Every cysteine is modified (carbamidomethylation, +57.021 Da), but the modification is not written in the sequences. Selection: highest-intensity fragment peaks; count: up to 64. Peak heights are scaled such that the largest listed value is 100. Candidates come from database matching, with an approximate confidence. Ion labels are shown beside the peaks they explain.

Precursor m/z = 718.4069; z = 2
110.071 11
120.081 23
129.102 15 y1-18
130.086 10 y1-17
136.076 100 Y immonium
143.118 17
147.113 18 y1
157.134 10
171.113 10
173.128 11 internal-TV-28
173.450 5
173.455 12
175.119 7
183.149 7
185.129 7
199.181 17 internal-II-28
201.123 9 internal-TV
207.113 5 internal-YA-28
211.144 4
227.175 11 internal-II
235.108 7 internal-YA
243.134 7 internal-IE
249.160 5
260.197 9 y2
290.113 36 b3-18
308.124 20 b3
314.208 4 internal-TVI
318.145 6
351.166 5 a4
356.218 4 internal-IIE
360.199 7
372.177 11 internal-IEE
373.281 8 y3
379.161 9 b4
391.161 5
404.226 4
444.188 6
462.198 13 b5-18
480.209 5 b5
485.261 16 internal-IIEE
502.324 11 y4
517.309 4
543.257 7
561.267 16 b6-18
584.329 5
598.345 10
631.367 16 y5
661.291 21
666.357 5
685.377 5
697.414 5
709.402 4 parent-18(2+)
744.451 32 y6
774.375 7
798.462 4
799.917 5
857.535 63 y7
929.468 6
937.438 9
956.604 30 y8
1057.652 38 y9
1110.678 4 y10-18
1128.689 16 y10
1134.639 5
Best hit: GSYATVIIEELIK
Confidence: 65%
Alternative assignments: GSYATVIIEELLK (prob. 30%)
Precursor neutral mass: 1434.799 Da

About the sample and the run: Organisms in this study: Sulfurospirillum multivorans and Sulfurospirillum cavolei NBRC 109482. Sample details: material: cells; extract: crude extract, short SDS gel cleanup. Proteins were proteolysed with trypsin. Recorded with HCD fragmentation (instrument: Orbitrap Fusion).